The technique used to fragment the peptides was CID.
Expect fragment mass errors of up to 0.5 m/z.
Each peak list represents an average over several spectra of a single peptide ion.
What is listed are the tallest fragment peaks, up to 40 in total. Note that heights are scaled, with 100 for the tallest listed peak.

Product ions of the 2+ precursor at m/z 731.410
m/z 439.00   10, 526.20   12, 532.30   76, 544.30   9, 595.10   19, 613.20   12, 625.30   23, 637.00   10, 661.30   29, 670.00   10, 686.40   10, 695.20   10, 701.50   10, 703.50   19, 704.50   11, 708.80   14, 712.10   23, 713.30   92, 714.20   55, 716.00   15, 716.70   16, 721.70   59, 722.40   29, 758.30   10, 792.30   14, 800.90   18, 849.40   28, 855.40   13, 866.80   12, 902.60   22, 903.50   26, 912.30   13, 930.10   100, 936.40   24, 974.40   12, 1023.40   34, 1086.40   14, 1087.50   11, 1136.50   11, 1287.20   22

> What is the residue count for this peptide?
The peptide is 13 residues long.

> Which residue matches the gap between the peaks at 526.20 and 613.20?
The separation is 87.00, consistent with serine (S) at residue mass 87.03.

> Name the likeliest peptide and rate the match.
VIILSSGMEPFIR
Match confidence: 0.99

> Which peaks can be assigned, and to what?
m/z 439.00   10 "unassigned", 526.20   12 "b5+", 532.30   76 "y4+", 544.30   9 "unassigned", 595.10   19 "unassigned", 613.20   12 "b6+", 625.30   23 "y11++", 637.00   10 "unassigned", 661.30   29 "y5+", 670.00   10 "unassigned", 686.40   10 "unassigned", 695.20   10 "unassigned", 701.50   10 "unassigned", 703.50   19 "unassigned", 704.50   11 "unassigned", 708.80   14 "unassigned", 712.10   23 "unassigned", 713.30   92 "unassigned", 714.20   55 "unassigned", 716.00   15 "unassigned", 716.70   16 "unassigned", 721.70   59 "unassigned", 722.40   29 "prec-H2O++", 758.30   10 "unassigned", 792.30   14 "y6+", 800.90   18 "unassigned", 849.40   28 "y7+", 855.40   13 "unassigned", 866.80   12 "unassigned", 902.60   22 "unassigned", 903.50   26 "unassigned", 912.30   13 "unassigned", 930.10   100 "unassigned", 936.40   24 "y8+", 974.40   12 "unassigned", 1023.40   34 "y9+", 1086.40   14 "unassigned", 1087.50   11 "unassigned", 1136.50   11 "y10+", 1287.20   22 "unassigned"

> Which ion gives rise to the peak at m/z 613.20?
Assignment for m/z 613.20: b6+, i.e. the first 6 residues (VIILSS), charge 1+.

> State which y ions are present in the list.
y4, y5, y6, y7, y8, y9, y10 and y11.

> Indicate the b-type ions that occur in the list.
b5 and b6.